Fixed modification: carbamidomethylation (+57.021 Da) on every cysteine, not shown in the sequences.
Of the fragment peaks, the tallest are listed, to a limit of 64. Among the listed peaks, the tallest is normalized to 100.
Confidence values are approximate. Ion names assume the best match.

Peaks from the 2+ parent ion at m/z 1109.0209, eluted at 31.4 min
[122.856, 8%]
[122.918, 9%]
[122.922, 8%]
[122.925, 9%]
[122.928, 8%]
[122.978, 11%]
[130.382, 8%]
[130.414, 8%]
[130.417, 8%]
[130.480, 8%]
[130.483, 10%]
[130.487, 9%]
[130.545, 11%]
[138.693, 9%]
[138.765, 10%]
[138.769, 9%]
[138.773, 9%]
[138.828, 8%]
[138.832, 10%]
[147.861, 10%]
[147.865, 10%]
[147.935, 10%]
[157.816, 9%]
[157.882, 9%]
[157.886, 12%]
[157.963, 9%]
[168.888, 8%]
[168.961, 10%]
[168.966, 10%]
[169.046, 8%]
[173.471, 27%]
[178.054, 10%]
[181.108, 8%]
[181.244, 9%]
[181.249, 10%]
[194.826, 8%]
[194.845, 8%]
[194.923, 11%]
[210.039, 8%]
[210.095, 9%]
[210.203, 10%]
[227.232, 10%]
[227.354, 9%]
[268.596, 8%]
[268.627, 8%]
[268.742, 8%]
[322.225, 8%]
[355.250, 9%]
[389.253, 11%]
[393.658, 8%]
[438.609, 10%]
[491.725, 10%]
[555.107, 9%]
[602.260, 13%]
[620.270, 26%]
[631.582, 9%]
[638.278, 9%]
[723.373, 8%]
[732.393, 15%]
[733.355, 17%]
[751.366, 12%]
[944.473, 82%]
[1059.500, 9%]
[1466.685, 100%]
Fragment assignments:
m/z 389.25: y3 +LTR
m/z 732.39: y6 +VED
m/z 944.47: y8 +PD
m/z 1059.50: y9 +D
m/z 1466.69: y12 +PYF
m/z 638.28: b7
m/z 751.37: b8 +I
m/z 620.27: b7-H2O
m/z 733.36: b8-H2O
m/z 723.37: a8
Leading candidate: TGYTASGIPYFDPDVEDLTR (90%)
Chemical formula: C99H145N23O35; Backbone bonds with an ion: 6 of 19; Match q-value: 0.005; Neutral mass: 2216.027 Da; Order not fixed by the main ion series: T1-G7, P9-F11, P13-D14, V15-D17, L18-R20

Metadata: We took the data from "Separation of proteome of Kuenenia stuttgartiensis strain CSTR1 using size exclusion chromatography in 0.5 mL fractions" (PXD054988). The analysed material came from Candidatus Kuenenia stuttgartensis. Experimental condition: run type: fraction series; strain: CSTR1; material: cell extract; extract: size exclusion fraction F4 (0.5 mL); fraction: F4. Enzyme used for proteolysis: trypsin. For these measurements the instrument was Orbitrap Fusion and fragmentation was done by HCD.